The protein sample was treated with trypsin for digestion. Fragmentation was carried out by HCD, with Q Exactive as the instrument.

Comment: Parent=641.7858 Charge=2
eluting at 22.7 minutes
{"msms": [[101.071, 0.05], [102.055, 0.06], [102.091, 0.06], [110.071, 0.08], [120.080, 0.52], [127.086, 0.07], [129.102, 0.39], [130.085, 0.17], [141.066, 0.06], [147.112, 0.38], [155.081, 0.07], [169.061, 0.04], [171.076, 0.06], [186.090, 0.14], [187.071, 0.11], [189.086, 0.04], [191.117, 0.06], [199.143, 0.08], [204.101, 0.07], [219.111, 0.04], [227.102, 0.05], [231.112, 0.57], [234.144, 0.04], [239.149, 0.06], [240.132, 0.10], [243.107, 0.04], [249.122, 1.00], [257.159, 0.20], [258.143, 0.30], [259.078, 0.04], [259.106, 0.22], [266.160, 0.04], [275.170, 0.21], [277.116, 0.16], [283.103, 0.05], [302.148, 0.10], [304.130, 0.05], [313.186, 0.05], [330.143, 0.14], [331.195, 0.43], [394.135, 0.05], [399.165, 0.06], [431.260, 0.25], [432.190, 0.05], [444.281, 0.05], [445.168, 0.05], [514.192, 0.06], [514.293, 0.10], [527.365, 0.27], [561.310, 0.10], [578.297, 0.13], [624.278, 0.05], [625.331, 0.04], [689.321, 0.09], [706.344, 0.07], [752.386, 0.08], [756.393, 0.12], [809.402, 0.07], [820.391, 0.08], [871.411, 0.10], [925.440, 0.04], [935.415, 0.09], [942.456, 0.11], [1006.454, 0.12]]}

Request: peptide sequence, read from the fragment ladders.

For precursor m/z 641.7858 and charge 2+: neutral mass 1281.557 Da.

From the C-terminus, the y series, with water plus one proton (19.018) as its origin:
y1 147.112: +128.094 = K
y2 275.170: +128.058 = Q
y? 431.260: +156.090 = possibly R, or G + V (order not shown)
y? 578.297: +147.037 = M(+15.99)
y? 706.344: +128.047 = Q
y? 820.391: +114.047 = N
y? 935.415: +115.024 = D
y? 1006.454: +71.039 = A
Step from the final y ion to the whole peptide (MH+): 276.11 = possibly E + F (order not shown)

Together the steps give [276.11]ADNQM[+15.9949][156.090]QK, with each open stretch written as its mass.

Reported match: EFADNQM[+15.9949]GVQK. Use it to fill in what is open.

- EF: calculated 276.111, observed 276.11
- GV: calculated 156.090, observed 156.090
The whole peptide comes to 1281.566 Da, against 1281.557 measured.

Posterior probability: 0.99
Ion assignments: Q immonium at 101.071, a1 at 102.055, F immonium at 120.080, y1-H2O at 129.102, y1-NH3 at 130.085, y1 at 147.112, int AD at 187.071, int FA-CO at 191.117, int FA at 219.111, int NQ at 243.107, a2 at 249.122, y2-H2O at 257.159, y2-NH3 at 258.143, b2-H2O at 259.106, y2 at 275.170, b2 at 277.116, int M[+15.9949]GV at 304.130, b3-H2O at 330.143, y4 at 431.260, int QM[+15.9949]GV at 432.190, b4-H2O at 445.168, y5-CH4SO at 514.293, y5 at 578.297, y6-NH3 at 689.321, y6 at 706.344, y7-CH4SO at 756.393, y7 at 820.391, y8 at 935.415, y9-CH4SO at 942.456, y9 at 1006.454